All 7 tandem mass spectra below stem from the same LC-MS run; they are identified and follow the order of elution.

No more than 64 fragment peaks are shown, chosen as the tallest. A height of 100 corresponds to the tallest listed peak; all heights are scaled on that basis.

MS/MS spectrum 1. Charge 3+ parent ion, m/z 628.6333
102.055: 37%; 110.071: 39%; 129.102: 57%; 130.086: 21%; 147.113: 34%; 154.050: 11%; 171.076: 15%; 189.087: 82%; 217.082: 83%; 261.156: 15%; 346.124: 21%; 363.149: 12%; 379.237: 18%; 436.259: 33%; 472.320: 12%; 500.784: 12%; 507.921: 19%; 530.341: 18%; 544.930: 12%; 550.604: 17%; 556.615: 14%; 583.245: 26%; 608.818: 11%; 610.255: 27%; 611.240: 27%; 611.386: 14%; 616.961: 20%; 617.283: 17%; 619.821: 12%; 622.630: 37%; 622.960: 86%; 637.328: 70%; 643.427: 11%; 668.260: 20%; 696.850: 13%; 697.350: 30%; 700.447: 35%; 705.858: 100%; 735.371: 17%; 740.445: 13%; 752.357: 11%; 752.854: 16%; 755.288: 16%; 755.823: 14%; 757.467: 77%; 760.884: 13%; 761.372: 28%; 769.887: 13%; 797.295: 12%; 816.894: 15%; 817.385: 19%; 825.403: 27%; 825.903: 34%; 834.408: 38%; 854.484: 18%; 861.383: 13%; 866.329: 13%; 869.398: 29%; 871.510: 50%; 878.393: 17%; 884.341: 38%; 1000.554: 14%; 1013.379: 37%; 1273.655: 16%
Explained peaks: 147.113 (y1 +K), 261.156 (y2 +N), 530.341 (y4 +RI), 643.427 (y5 +I), 700.447 (y6 +G), 757.467 (y7 +G), 379.237 (y7^2), 871.510 (y8 +N), 436.259 (y8^2), 1000.554 (y9 +E), 500.784 (y9^2), 608.818 (y11^2 +SE), 1273.655 (y12 +G), 637.328 (y12^2), 705.858 (y13^2 +H), 769.887 (y14^2 +Q), 834.408 (y15^2 +E), 217.082 (b2 +SE), 346.124 (b3 +E), 611.240 (b5 +QH), 668.260 (b6 +G), 755.288 (b7 +S), 884.341 (b8 +E), 1013.379 (b9 +E), 755.823 (b14^2), 869.398 (b16^2 +IN), 129.102 (y1-H2O), 130.086 (y1-NH3), 740.445 (y7-NH3), 854.484 (y8-NH3), 696.850 (y13-H2O^2), 697.350 (y13-NH3^2), 760.884 (y14-H2O^2), 761.372 (y14-NH3^2), 825.403 (y15-H2O^2), 866.329 (b8-H2O), 189.087 (a2), 583.245 (a5), 622.630 (prec-H2O^3), 622.960 (prec-NH3^3), 102.055 (E immonium), 110.071 (H immonium), 825.903 (y15-H2O^2 13C)
Interpretation: SEEQHGSEENGGIRINK (confident)
Theoretical neutral mass: 1882.8769 Da
Mass error: +0.6 ppm
Neutral mass: 1882.878 Da

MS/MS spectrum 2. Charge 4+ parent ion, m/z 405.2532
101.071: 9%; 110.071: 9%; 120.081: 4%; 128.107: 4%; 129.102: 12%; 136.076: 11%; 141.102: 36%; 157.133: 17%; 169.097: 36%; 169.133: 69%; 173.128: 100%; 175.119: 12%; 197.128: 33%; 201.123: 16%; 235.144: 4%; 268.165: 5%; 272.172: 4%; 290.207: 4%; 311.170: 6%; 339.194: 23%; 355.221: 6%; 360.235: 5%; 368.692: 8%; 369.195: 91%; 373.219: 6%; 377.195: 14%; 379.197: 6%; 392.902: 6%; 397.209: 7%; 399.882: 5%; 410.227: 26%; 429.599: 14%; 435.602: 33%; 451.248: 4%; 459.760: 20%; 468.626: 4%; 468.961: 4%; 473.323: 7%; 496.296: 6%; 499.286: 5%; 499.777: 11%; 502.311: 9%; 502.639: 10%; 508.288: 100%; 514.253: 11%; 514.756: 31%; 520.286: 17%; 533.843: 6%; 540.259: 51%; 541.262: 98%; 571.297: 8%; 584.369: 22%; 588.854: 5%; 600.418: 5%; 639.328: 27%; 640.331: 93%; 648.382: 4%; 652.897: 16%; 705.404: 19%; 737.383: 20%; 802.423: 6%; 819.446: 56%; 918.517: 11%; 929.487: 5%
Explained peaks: 360.235 (y3 +GRK), 473.323 (y4 +I), 533.843 (y10^2), 584.369 (y11^2 +T), 652.897 (y12^2 +H), 435.602 (y12^3), 468.626 (y13^3 +V), 502.311 (y14^3 +T), 129.102 (y1-H2O), 197.128 (b2-H2O), 110.071 (H immonium), 468.961 (y13^3 13C)
Interpretation: ITVHTARPGLVIGRK (fairly confident)
Theoretical neutral mass: 1616.9838 Da
Mass error: -0.1 ppm
Neutral mass: 1616.984 Da
Likely co-fragmented peptide: TVPVNGKFTPR (3+), giving 175.119 (y1), 201.123 (b2), 272.172 (y2), 373.219 (y3), 520.286 (y4), 648.382 (y5), 705.404 (y6), 819.446 (y7), 918.517 (y8)

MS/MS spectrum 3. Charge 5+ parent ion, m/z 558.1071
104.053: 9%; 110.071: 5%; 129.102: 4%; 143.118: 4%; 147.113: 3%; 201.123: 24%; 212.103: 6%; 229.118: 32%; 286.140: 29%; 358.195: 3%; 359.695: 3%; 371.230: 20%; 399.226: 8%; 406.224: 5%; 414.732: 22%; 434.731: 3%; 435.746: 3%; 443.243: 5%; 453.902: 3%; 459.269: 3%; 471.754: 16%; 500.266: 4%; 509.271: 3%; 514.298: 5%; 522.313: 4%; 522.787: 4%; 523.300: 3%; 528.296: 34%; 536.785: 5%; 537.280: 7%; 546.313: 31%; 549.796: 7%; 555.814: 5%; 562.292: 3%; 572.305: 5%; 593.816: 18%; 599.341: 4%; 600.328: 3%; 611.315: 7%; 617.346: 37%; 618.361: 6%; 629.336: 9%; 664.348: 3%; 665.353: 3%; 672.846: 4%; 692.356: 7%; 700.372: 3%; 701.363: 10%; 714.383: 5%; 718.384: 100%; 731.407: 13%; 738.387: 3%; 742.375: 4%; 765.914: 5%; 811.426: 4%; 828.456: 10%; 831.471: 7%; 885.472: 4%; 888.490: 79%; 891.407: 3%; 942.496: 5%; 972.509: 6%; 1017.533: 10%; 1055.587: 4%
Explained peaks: 522.313 (y4), 738.387 (y6 +SE), 972.509 (y8 +PH), 537.280 (y9^2 +T), 765.914 (y13^2), 536.785 (b10^2), 358.195 (b10^3), 572.305 (b11^2 +A), 453.902 (b13^3 +IC), 110.071 (H immonium)
Interpretation: RITAVHEAGHAICLLKTPHSEPLHR (fairly confident)
Theoretical neutral mass: 2785.4922 Da
Mass error: +2.5 ppm
Neutral mass: 2785.499 Da
Likely co-fragmented peptide: VEGITASNLGR (2+), giving 229.118 (b2), 286.140 (b3), 399.226 (b4), 459.269 (y4), 718.384 (y7), 831.471 (y8), 885.472 (b9), 888.490 (y9), 1017.533 (y10)

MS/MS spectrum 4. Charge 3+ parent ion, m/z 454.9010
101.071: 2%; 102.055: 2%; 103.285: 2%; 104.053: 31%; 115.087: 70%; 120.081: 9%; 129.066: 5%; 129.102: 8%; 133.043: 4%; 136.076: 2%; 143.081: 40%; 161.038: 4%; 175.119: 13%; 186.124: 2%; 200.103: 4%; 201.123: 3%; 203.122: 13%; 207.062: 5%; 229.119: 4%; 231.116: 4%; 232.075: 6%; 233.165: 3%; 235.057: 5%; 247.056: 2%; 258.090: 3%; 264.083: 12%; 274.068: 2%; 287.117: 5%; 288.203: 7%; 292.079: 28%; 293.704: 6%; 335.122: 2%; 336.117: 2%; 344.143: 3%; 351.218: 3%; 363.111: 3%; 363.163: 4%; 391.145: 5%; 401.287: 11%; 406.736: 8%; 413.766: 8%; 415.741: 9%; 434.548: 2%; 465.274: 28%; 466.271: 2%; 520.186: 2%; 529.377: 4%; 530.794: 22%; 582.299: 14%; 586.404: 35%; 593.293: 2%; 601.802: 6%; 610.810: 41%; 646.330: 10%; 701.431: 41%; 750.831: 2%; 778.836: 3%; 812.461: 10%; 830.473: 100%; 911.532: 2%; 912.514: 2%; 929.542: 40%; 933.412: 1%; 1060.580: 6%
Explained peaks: 175.119 (y1 +R), 288.203 (y2 +L), 401.287 (y3 +I), 529.377 (y4 +K), 586.404 (y5 +G), 293.704 (y5^2), 701.431 (y6 +D), 351.218 (y6^2), 830.473 (y7 +E), 415.741 (y7^2), 929.542 (y8 +V), 465.274 (y8^2), 1060.580 (y9 +M), 530.794 (y9^2), 582.299 (y10^2 +C), 610.810 (y11^2 +G), 646.330 (y12^2 +A), 143.081 (b2 +AA), 200.103 (b3 +G), 812.461 (y7-H2O), 406.736 (y7-H2O^2), 911.532 (y8-H2O), 912.514 (y8-NH3), 601.802 (y11-H2O^2), 115.087 (a2), 101.071 (int(AG-CO)), 129.066 (int(AG)), 133.043 (int(GC-CO)), 161.038 (int(GC)), 186.124 (int(GK)), 201.123 (int(VE-CO)), 203.122 (int(MV-CO)), 207.062 (int(CM-CO)), 229.119 (int(VE)), 231.116 (int(MV)), 232.075 (int(AGC)), 235.057 (int(CM)), 292.079 (int(GCM)), 344.143 (int(VED)), 391.145 (int(GCMV)), 102.055 (E immonium), 104.053 (M immonium)
Interpretation: AAGCMVEDGKILR (confident)
Theoretical neutral mass: 1361.6795 Da
Mass error: +1.2 ppm
Neutral mass: 1361.681 Da

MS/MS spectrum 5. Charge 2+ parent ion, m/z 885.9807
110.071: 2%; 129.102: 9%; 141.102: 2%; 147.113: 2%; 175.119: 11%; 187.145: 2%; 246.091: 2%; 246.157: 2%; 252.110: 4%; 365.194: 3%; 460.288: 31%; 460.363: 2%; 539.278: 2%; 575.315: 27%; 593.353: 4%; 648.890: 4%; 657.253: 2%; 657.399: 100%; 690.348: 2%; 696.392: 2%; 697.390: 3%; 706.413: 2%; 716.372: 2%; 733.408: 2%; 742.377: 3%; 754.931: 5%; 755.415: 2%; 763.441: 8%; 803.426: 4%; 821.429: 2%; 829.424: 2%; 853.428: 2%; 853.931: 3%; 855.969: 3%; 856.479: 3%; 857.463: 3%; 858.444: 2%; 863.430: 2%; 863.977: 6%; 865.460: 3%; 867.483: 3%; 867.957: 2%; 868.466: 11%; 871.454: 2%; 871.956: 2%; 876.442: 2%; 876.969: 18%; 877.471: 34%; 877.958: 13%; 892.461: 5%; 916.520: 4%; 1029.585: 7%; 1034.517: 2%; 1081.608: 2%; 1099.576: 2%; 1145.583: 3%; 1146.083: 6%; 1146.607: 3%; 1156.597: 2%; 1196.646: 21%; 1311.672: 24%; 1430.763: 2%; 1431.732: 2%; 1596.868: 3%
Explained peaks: 175.119 (y1 +R), 246.157 (y2 +A), 460.288 (y4 +LT), 575.315 (y5 +D), 690.348 (y6 +D), 803.426 (y7 +I), 916.520 (y8 +I), 1029.585 (y9 +I), 593.353 (y10^2 +R), 657.399 (y11^2 +K), 763.441 (y13^2 +PD), 246.091 (b2 +MN), 742.377 (b6), 1081.608 (b9 +III), 1196.646 (b10 +D), 1311.672 (b11 +D), 1596.868 (b14 +LTA), 648.890 (y11-NH3^2), 706.413 (y12-NH3^2), 754.931 (y13-NH3^2), 876.969 (prec-H2O^2), 877.471 (prec-NH3^2)
Interpretation: MNPDKRIIIDDLTAR (confident)
Theoretical neutral mass: 1769.9458 Da
Mass error: +0.6 ppm
Neutral mass: 1769.947 Da

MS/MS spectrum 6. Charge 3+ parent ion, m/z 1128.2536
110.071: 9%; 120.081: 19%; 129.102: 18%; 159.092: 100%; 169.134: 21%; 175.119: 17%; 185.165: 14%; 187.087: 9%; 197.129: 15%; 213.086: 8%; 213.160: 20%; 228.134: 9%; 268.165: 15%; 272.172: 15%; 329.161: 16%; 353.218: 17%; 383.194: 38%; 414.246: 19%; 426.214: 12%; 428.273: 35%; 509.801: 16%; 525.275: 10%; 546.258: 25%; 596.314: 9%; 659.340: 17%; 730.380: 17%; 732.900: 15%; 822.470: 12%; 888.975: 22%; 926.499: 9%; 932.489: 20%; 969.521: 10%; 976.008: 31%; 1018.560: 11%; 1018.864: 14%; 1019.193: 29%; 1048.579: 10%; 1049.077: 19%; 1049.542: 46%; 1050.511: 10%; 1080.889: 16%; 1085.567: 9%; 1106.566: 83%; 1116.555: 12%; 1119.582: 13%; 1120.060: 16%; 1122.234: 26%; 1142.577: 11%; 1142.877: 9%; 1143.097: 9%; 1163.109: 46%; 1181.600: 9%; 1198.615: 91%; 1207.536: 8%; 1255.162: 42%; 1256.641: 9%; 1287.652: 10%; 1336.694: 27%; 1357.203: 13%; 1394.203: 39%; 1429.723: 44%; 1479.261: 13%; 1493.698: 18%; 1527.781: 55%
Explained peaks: 175.119 (y1 +R), 414.246 (y4 +PAA), 926.499 (y9), 732.900 (y14^2), 888.975 (y17^2 +PNT), 932.489 (y18^2 +S), 976.008 (y19^2 +S), 1049.542 (y20^2 +F), 1106.566 (y21^2 +N), 1163.109 (y22^2 +I), 1198.615 (y23^2 +A), 1255.162 (y24^2 +I), 1336.694 (y25^2 +Y), 1394.203 (y26^2 +D), 1429.723 (y27^2 +A), 1479.261 (y28^2 +V), 1527.781 (y29^2 +P), 1018.864 (y29^3), 1080.889 (y30^3 +W), 329.161 (b3 +AAW), 426.214 (b4 +P), 525.275 (b5 +V), 596.314 (b6 +A), 1122.234 (prec-H2O^3), 169.134 (int(PV-CO)), 197.129 (int(PV)), 228.134 (int(IN)), 268.165 (int(PVA)), 383.194 (int(PVAD)), 546.258 (int(PVADY)), 659.340 (int(PVADYI)), 120.081 (F immonium), 159.092 (W immonium), 1019.193 (y29^3 13C)
Interpretation: AAWPVADYIAINFSSPNTPGLRDLQAAEPAAR (fairly confident)
Theoretical neutral mass: 3381.7106 Da
Mass error: +8.4 ppm
Neutral mass: 3381.739 Da

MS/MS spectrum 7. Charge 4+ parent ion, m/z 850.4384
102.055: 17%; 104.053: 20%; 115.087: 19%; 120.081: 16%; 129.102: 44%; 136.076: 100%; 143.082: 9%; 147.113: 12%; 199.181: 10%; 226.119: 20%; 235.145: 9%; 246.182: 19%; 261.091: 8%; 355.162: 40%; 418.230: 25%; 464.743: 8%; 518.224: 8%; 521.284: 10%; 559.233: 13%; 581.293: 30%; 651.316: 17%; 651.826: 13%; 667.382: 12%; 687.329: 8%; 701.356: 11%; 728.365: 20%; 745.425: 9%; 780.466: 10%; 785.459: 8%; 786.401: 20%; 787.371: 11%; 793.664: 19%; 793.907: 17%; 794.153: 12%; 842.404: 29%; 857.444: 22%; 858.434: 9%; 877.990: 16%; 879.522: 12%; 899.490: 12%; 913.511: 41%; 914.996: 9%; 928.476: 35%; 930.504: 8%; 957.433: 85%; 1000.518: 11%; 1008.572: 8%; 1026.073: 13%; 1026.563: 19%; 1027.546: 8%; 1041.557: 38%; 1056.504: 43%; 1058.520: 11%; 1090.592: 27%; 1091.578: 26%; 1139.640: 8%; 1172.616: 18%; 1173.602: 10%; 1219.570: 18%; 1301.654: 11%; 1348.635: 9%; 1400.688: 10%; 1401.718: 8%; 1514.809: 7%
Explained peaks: 147.113 (y1 +K), 246.182 (y2 +V), 418.230 (y4 +GD), 581.293 (y5 +Y), 728.365 (y6 +F), 842.404 (y7 +N), 957.433 (y8 +D), 1056.504 (y9 +V), 1219.570 (y10 +Y), 787.371 (y13^2 +PQE), 143.082 (b2 +AA), 559.233 (b6), 687.329 (b7 +K), 786.401 (b8 +V), 857.444 (b9 +A), 928.476 (b10 +A), 464.743 (b10^2), 1041.557 (b11 +L), 521.284 (b11^2), 1172.616 (b12 +M), 1301.654 (b13 +E), 651.316 (b13^2), 877.990 (b17^2), 913.511 (b18^2 +A), 1026.073 (b20^2 +PQ), 1090.592 (b21^2 +E), 129.102 (y1-H2O), 226.119 (b3-H2O), 115.087 (a2), 261.091 (int(ME)), 355.162 (int(PQE)), 518.224 (int(PQEY)), 102.055 (E immonium), 104.053 (M immonium), 120.081 (F immonium), 136.076 (Y immonium)
Interpretation: AATDEAKVAALMEVLKLAPQEYVDNFYGDVK (confident)
Theoretical neutral mass: 3397.7116 Da
Mass error: +3.8 ppm
Neutral mass: 3397.724 Da

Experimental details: The material is from Akkermansia muciniphila ATCC BAA-835. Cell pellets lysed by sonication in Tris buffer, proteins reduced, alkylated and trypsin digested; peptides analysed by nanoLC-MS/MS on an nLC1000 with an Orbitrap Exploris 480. Protease for the digest: trypsin. The instrument in this experiment was Orbitrap Exploris 480; ions were fragmented by HCD.